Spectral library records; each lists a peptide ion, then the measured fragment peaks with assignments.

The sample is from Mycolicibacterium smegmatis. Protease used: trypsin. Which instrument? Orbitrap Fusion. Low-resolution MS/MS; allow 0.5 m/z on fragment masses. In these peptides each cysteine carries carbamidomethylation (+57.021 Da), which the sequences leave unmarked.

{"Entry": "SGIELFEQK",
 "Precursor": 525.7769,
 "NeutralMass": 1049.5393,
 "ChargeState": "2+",
 "ms2": [[120.2, 448, "imm(F)"], [129.2, 451, "y1-18"], [130.1, 315], [136.0, 205], [143.1, 470], [145.0, 153, "b2"], [147.1, 275, "y1"], [157.0, 197], [159.0, 143], [166.1, 160], [171.1, 259], [175.1, 482], [183.2, 282], [185.2, 464], [187.2, 193], [191.2, 222], [199.2, 235], [200.2, 153], [213.1, 398], [215.1, 437], [219.2, 221], [232.1, 160], [233.3, 189], [239.2, 151], [240.2, 239, "b3-18"], [243.1, 406], [247.1, 126], [249.2, 172], [257.2, 362, "y2-18"], [258.1, 999, "b3"], [275.2, 510, "y2"], [277.1, 392], [312.3, 275], [345.3, 132], [369.2, 198, "b4-18"], [386.2, 424, "y3-18"], [387.2, 283], [390.2, 142], [391.1, 222], [404.2, 462, "y3"], [405.2, 168, "y3+i"], [472.3, 150, "a5"], [473.4, 141], [474.3, 130], [503.3, 161], [515.6, 140], [534.2, 133, "y4-17"], [547.4, 132], [551.3, 686, "y4"], [552.2, 161, "y4+i"], [565.4, 250], [631.3, 134], [644.3, 186], [664.4, 695, "y5"], [665.4, 200, "y5+i"], [675.0, 153], [678.4, 207], [718.3, 174], [731.9, 195], [775.4, 391], [776.4, 173], [793.5, 879, "y6"], [794.5, 219, "y6+i"], [1045.5, 165]]}
Match probability: 99%